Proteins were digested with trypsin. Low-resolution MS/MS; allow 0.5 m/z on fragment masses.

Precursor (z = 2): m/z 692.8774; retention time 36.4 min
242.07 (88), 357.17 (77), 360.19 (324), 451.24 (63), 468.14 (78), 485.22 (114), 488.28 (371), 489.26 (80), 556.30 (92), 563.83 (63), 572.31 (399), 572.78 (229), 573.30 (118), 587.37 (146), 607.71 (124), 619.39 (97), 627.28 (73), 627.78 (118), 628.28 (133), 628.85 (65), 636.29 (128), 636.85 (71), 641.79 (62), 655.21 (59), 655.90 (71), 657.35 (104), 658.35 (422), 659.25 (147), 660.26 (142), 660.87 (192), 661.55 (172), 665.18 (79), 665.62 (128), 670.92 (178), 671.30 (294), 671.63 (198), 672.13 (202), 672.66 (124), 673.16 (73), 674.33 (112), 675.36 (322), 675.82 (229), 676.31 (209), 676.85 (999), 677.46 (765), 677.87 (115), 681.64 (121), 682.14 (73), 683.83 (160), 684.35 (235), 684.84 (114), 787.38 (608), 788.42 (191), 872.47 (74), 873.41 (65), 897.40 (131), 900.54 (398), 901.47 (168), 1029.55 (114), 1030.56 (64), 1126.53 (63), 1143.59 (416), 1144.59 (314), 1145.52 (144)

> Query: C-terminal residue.
R (arginine).

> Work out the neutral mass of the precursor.
Taking the proton mass 1.00728 off the m/z and then multiplying by 2 gives 1383.740 Da.

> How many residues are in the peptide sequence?
The peptide is 12 residues long.

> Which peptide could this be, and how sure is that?
1) LQNEIEAVKGQR, 99%

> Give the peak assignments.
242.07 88 b2
357.17 77 ?
360.19 324 y3
451.24 63 y8++
468.14 78 b4-NH3
485.22 114 b4
488.28 371 y4
489.26 80 y4 isotope
556.30 92 ?
563.83 63 ?
572.31 399 y10++
572.78 229 ?
573.30 118 ?
587.37 146 y5
607.71 124 ?
619.39 97 ?
627.28 73 y11-H2O++
627.78 118 ?
628.28 133 ?
628.85 65 ?
636.29 128 y11++
636.85 71 ?
641.79 62 ?
655.21 59 ?
655.90 71 ?
657.35 104 ?
658.35 422 y6
659.25 147 y6 isotope
660.26 142 ?
660.87 192 ?
661.55 172 ?
665.18 79 ?
665.62 128 ?
670.92 178 ?
671.30 294 ?
671.63 198 ?
672.13 202 ?
672.66 124 ?
673.16 73 ?
674.33 112 ?
675.36 322 ?
675.82 229 ?
676.31 209 ?
676.85 999 ?
677.46 765 ?
677.87 115 ?
681.64 121 ?
682.14 73 ?
683.83 160 parent-H2O++
684.35 235 ?
684.84 114 ?
787.38 608 y7
788.42 191 y7 isotope
872.47 74 ?
873.41 65 ?
897.40 131 b8
900.54 398 y8
901.47 168 y8 isotope
1029.55 114 y9
1030.56 64 y9 isotope
1126.53 63 y10-NH3
1143.59 416 y10
1144.59 314 y10 isotope
1145.52 144 ?

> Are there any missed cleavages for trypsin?
Cleavage was missed after K9, for a total of 1.